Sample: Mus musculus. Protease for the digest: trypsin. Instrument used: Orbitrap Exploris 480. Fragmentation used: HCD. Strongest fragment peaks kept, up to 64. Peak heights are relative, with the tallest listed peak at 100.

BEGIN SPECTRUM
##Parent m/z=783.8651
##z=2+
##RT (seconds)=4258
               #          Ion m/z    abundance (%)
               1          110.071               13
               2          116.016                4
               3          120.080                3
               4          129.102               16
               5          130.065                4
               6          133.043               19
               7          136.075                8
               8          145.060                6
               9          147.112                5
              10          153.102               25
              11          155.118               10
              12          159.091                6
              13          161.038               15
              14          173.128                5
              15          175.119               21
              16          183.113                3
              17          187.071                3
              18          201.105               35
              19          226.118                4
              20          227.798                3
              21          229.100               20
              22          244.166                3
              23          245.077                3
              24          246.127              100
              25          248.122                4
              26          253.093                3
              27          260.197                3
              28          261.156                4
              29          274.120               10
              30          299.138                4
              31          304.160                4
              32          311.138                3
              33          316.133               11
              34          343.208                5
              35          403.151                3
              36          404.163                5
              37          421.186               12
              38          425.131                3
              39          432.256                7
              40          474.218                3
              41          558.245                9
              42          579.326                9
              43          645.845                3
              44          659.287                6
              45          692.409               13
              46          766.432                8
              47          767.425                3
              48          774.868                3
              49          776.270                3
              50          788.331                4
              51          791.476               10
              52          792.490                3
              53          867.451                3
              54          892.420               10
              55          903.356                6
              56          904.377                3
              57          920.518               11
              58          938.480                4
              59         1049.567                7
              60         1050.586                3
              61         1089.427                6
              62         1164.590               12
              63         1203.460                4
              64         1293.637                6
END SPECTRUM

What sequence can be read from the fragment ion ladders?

Precursor (2+) at m/z 783.8651: neutral mass 1565.716 Da.

y-ion series, C-terminus onward, starting at 19.018 (water plus a proton):
y1 175.119: +156.101 = R
y2 304.160: +129.041 = E
y3 432.256: +128.096 = K
y4 579.326: +147.070 = F
y5 692.409: +113.083 = L/I
y6 791.476: +99.067 = V
y7 920.518: +129.042 = E
y8 1049.567: +129.049 = E
y9 1164.590: +115.023 = D
y10 1293.637: +129.047 = E
The gap from the last y ion to the whole peptide (MH+) is 273.09, which corresponds to an unresolved gap

b ions: N-terminus first, starting mass one proton (1.007):
b2 145.060: +144.053 = a gap that fits G + S (order open)
b4 403.151: +258.091 = a mass that would fit E + E
b 776.270: +373.119 = an unresolved gap

Across the two ladders, b 145.060 to the complement of y 1293.637: 129.03 = E

Result: <gap 144.053>EEDEEVLFKER, incomplete where a mass is shown. L is written for L/I.

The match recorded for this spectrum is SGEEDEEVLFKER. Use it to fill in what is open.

The gap of 144.053 is SG, calculated 144.053.
The whole peptide comes to 1565.721 Da, against 1565.716 measured.

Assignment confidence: near certain, 99%
Matched peaks: 120.080 = Imm-F, 145.060 = b2, 175.119 = y1, 304.160 = y2, 403.151 = b4, 432.256 = y3, 579.326 = y4, 692.409 = y5, 774.868 = p-H2O++, 776.270 = b7, 791.476 = y6, 920.518 = y7, 1049.567 = y8, 1164.590 = y9, 1293.637 = y10